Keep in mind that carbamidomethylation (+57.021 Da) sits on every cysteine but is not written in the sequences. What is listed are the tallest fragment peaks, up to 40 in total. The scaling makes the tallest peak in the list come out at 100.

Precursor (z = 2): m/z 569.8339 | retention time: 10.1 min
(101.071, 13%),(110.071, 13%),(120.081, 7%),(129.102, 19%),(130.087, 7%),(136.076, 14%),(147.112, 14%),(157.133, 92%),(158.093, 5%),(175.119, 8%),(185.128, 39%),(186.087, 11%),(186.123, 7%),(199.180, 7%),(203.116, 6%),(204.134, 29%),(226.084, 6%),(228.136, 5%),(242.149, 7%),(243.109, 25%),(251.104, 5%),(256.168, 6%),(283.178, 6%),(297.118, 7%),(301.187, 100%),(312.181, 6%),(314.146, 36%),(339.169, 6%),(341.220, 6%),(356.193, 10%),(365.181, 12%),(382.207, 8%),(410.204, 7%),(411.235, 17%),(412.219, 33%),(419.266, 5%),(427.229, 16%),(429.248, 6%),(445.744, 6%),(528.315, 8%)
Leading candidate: AIANQIVQPGK
ID confidence: firm
Molecular formula: C50H87N15O15
Mass error: +2.3 ppm
Cleavages seen: 7 of 10
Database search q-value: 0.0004
Order not fixed by the main ion series: A1-I2, N4-I6
Annotation: 147.112 y1; 204.134 y2; 301.187 y3; 429.248 y4; 528.315 y5; 185.128 b2; 256.168 b3; 129.102 y1-H2O; 130.087 y1-NH3; 186.123 y2-H2O; 283.178 y3-H2O; 411.235 y4-H2O; 412.219 y4-NH3; 157.133 a2; 158.093 int. AN-CO; 186.087 int. AN; 228.136 int. VQ; 242.149 int. QI; 243.109 int. NQ; 314.146 int. ANQ; 341.220 int. QIV; 356.193 int. NQI; 382.207 int. VQPG; 427.229 int. IANQ; 101.071 immonium Q

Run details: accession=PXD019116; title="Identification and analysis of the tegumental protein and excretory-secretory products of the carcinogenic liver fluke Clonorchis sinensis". The study's record names Rattus norvegicus and Clonorchis sinensis. Conditions of this sample: time: adult stage. Enzyme used for proteolysis: trypsin. The peptides were measured on LTQ Orbitrap Elite.